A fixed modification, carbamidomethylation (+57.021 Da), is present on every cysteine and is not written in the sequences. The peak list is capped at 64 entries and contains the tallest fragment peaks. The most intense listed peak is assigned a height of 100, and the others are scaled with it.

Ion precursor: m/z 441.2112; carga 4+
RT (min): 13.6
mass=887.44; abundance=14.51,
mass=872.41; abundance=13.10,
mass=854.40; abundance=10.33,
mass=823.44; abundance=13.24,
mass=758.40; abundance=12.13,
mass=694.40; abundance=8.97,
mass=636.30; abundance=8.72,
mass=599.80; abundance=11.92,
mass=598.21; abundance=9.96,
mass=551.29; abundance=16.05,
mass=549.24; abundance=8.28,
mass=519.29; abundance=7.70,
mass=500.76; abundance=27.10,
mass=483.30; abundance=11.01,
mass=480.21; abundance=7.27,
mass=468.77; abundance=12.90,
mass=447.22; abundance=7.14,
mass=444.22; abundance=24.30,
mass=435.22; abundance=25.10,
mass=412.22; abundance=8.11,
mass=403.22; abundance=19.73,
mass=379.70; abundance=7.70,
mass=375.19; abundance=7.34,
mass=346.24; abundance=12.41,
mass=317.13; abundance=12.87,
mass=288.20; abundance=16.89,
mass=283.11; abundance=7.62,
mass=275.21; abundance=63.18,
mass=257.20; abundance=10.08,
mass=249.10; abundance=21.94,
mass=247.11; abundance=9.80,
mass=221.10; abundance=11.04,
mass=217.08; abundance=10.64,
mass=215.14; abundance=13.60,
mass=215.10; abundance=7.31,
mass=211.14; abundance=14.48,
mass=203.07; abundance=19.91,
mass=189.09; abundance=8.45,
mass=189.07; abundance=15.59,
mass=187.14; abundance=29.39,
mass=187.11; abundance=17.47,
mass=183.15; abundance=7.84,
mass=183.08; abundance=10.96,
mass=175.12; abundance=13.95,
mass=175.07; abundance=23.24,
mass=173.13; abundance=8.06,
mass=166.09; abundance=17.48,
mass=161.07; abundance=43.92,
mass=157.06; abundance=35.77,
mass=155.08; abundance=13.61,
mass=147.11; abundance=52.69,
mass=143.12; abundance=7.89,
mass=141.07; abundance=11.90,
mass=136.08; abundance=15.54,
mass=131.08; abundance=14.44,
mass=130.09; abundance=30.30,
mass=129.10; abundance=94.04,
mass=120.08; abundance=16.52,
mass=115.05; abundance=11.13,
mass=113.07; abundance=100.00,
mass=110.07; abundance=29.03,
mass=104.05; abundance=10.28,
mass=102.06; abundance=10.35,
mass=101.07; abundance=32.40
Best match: GMQAGTDTLEM[Oxidation]QHAKK - secure, 99%
Monoisotopic mass: 1760.8186 Da
Explained intensity: 51%
Cleavages seen: 10 of 15
Source protein: Nebulette (NEBL, O76041)
Organism: Homo sapiens
Precursor neutral mass: 1760.816 Da
Fragment annotation: {"y1-18": 129.10, "y2": 275.21, "y1": 147.11, "a2": 161.07, "imm. Q": 101.07, "y1-17": 130.09, "imm. H": 110.07, "y8^2": 500.76, "y7-18^2": 435.22, "y7^2": 444.22, "y9^2": 551.29, "b2": 189.07, "y7": 887.44, "y7-64": 823.44, "y8-64^2": 468.77, "b3": 317.13, "y3": 346.24, "y6": 758.40, "y10-18^2": 599.80, "y4": 483.30, "imm. E": 102.06, "imm. M": 104.05, "y2-18": 257.20, "y6-64": 694.40, "y7-64^2": 412.22, "y6^2": 379.70}

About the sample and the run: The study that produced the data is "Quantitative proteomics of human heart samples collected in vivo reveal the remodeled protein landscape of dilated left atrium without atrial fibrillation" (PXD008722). This one is from Homo sapiens. Experimental condition: material: right atrium biopsy; clinical group: mitral valve regurgitation; fraction: 12. enzyme=trypsin. Precursors were fragmented using HCD; instrument: Q Exactive.